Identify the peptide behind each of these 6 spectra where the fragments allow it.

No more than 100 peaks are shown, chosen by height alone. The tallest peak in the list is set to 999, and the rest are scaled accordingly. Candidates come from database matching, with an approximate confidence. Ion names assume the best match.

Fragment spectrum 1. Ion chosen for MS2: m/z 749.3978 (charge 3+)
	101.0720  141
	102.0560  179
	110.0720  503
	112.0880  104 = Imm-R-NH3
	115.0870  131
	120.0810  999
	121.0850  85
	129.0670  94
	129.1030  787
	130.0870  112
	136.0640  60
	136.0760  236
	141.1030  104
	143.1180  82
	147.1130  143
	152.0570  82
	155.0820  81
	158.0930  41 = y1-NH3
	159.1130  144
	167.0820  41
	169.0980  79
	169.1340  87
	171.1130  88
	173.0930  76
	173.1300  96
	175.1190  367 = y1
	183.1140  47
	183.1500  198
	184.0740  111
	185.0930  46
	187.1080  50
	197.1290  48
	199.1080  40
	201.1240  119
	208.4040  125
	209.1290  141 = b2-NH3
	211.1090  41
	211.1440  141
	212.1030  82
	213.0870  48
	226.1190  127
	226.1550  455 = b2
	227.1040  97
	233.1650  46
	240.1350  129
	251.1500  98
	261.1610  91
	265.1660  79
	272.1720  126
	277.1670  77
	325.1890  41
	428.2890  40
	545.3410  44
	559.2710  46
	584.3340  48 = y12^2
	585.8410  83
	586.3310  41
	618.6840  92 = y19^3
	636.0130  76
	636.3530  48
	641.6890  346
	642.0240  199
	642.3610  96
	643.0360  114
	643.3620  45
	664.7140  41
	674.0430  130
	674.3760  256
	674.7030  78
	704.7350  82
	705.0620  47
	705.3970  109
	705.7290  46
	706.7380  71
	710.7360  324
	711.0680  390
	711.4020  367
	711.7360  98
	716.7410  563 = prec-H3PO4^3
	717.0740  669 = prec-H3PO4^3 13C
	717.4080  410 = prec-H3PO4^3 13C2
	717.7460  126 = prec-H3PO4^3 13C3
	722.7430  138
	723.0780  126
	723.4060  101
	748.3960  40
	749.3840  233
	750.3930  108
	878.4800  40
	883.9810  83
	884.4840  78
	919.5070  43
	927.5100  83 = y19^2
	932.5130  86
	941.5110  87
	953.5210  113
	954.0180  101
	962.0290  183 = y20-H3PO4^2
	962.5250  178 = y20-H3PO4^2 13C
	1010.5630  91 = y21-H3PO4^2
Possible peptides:
1. KPS[+79.9663]VSSVGTRPSIGATRPVGGR, probability 0.75
2. KPSVS[+79.9663]SVGTRPSIGATRPVGGR, probability 0.05

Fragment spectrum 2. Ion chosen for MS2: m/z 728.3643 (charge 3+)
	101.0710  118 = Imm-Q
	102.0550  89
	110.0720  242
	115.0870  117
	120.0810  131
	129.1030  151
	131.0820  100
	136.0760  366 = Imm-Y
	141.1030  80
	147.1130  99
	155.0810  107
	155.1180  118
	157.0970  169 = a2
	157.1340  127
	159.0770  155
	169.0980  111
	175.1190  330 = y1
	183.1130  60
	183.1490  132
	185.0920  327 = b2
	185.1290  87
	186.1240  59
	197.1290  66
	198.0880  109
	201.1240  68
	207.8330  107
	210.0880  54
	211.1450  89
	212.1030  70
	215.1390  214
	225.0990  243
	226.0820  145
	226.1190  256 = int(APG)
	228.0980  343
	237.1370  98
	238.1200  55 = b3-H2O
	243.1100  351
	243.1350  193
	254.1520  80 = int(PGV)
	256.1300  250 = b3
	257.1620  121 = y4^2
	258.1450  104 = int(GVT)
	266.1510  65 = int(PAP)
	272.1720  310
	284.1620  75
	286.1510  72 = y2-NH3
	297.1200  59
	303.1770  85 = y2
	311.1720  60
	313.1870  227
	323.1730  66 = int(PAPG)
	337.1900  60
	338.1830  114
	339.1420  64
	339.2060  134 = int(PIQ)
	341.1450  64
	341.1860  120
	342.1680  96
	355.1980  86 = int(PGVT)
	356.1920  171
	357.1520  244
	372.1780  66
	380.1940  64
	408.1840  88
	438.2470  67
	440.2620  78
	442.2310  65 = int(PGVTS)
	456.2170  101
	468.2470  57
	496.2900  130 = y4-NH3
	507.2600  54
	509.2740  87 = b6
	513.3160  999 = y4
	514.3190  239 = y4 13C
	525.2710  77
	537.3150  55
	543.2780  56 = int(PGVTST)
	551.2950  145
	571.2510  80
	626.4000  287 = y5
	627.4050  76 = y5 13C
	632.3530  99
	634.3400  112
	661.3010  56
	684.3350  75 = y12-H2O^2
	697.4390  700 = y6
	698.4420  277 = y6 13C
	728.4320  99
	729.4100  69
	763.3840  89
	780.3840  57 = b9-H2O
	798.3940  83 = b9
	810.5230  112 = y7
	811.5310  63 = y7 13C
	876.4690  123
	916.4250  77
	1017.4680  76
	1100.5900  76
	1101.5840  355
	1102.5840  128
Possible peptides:
1. SPAPGVTSTYSGS[+79.9663]TIALPIQR, probability 0.45
2. SPAPGVTSTYS[+79.9663]GSTIALPIQR, probability 0.25
3. SPAPGVTSTYSGST[+79.9663]IALPIQR, probability 0.15
Protein match: non-specific serine/threonine protein kinase (vel, Q7RYQ4)

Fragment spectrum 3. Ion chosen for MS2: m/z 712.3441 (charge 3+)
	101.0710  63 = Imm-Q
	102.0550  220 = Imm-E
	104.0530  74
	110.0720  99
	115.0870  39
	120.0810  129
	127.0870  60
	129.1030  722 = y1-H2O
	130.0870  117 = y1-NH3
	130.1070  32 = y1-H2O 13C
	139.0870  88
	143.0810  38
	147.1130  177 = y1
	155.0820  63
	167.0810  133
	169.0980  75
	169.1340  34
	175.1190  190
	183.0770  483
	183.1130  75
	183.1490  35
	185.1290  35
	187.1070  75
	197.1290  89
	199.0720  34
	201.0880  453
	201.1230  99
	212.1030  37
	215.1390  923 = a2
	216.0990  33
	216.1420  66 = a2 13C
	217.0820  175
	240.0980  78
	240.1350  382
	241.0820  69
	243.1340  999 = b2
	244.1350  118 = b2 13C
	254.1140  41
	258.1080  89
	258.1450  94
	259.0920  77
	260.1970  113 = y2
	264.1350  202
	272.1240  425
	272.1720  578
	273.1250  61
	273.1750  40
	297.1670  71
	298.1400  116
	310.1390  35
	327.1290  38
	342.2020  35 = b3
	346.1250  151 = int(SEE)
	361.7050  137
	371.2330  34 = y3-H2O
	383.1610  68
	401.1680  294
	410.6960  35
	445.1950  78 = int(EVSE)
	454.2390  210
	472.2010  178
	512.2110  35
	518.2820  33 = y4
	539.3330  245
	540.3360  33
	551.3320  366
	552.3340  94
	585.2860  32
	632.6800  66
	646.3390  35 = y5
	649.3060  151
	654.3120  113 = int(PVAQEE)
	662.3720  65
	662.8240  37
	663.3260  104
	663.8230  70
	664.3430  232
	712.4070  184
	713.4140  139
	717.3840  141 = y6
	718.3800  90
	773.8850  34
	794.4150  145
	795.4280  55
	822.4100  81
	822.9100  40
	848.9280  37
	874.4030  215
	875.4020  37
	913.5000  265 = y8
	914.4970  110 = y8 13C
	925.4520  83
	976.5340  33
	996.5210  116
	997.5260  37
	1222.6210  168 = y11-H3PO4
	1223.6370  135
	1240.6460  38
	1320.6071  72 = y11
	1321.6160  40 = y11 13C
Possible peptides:
1. IEVSEEKPET[+79.9663]PVAQEEIK, probability 0.98
Mass error: +1.0 ppm; Protein match: Uncharacterized protein (NCU01283, V5IMD1)

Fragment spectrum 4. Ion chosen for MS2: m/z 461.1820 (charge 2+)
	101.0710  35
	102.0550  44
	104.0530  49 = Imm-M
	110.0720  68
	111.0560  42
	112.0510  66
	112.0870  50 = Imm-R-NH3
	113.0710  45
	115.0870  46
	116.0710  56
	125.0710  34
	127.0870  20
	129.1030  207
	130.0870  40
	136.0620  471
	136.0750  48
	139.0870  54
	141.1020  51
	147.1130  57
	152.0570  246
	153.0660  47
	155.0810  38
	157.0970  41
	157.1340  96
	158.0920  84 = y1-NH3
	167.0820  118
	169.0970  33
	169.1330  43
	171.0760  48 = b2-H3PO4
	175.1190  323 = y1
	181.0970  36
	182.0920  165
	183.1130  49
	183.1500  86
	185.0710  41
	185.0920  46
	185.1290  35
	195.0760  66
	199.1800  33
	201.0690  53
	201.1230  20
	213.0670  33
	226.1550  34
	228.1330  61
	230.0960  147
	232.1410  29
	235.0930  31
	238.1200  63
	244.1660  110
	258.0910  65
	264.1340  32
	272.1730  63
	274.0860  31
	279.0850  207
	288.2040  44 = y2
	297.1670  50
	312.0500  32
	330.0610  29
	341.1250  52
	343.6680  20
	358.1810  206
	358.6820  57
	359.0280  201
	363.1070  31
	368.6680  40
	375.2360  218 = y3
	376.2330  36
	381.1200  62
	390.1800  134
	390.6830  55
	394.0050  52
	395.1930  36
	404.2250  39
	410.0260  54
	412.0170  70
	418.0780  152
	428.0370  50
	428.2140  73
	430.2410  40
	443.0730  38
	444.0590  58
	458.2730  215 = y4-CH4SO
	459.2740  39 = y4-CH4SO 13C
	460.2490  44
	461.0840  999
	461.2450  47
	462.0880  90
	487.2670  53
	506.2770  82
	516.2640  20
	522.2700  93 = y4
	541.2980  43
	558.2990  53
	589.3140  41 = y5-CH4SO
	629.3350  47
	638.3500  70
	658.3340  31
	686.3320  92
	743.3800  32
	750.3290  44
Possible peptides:
1. TS[+79.9663]MM[+15.9949]SLR, probability 0.55
2. TS[+79.9663]M[+15.9949]MSLR, probability 0.20
3. T[+79.9663]SMM[+15.9949]SLR, probability 0.15
Protein match: Vacuolar aspartyl aminopeptidase Lap4 (NCU04192, Q1K7D9)

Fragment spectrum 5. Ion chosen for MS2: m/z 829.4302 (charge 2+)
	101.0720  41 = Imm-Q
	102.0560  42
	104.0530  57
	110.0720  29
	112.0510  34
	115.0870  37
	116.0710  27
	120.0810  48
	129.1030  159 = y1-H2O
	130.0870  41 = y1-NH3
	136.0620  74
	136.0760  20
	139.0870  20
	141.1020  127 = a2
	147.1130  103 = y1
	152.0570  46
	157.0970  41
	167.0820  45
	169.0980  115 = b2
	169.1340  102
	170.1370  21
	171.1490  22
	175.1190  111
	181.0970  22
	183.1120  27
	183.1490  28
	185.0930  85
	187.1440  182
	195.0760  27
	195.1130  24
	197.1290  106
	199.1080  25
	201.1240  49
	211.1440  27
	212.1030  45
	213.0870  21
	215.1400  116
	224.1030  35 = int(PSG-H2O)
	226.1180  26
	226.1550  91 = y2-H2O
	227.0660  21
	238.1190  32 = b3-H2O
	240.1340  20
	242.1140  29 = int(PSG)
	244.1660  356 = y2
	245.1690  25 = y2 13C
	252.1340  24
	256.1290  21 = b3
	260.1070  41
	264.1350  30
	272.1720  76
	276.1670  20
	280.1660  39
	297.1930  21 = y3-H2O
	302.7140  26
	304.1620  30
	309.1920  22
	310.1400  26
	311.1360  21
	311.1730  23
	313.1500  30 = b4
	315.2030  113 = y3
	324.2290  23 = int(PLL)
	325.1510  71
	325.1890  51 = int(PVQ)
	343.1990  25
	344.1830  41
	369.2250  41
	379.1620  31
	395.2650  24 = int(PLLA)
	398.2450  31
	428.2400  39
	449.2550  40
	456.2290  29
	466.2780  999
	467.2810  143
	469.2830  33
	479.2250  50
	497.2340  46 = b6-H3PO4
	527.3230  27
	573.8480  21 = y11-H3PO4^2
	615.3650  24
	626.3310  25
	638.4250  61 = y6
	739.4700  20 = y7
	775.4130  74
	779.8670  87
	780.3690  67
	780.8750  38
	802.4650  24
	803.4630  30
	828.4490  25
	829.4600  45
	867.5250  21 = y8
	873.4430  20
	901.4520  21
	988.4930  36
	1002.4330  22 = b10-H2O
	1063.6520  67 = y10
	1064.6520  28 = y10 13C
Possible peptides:
1. APSGTT[+79.9663]PVQTPLLAPK, probability 0.95
Mass error: -1.8 ppm; Protein match: Transcription initiation factor TFIID subunit 7 (NCU03095, Q7SCZ2)

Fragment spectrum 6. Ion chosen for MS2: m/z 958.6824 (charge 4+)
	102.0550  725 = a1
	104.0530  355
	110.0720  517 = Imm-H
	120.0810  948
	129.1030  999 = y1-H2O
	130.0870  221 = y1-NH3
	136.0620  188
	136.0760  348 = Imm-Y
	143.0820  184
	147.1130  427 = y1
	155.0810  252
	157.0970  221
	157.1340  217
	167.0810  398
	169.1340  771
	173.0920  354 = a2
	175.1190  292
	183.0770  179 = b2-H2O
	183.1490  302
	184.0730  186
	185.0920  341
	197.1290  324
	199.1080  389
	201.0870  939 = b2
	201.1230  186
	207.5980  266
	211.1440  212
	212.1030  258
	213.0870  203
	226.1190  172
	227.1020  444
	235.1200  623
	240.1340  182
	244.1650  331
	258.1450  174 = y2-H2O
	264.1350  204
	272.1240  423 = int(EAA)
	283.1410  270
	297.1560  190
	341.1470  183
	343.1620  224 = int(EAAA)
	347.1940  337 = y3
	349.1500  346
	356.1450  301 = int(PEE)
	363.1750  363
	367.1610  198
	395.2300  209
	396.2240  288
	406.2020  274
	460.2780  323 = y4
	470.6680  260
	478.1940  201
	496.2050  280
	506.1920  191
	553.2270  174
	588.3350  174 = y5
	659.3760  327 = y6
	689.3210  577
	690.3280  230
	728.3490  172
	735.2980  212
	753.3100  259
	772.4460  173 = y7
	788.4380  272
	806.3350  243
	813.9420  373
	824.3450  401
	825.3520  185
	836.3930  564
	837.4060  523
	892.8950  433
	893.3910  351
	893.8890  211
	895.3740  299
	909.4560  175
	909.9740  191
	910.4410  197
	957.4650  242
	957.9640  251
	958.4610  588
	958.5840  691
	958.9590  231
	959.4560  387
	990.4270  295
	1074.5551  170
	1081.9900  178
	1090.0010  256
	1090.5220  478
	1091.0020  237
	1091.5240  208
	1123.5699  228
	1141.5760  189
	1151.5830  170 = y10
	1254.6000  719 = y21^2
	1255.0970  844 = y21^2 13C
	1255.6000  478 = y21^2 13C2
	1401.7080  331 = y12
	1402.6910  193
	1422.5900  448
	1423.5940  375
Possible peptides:
1. EATT[+79.9663]EGEAAAEAIPEEEEEKHVSYSEYLAQLAEK, probability 0.50
2. EAT[+79.9663]TEGEAAAEAIPEEEEEKHVSYSEYLAQLAEK, probability 0.40
Protein match: Hyaluronan/mRNA-binding protein domain-containing protein (NCU00225, Q7RZY6)

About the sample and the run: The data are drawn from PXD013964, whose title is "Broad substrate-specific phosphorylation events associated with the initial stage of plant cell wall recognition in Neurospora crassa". Origin (species): Neurospora crassa. Protein cleavage by trypsin. Note that the instrument was Q Exactive.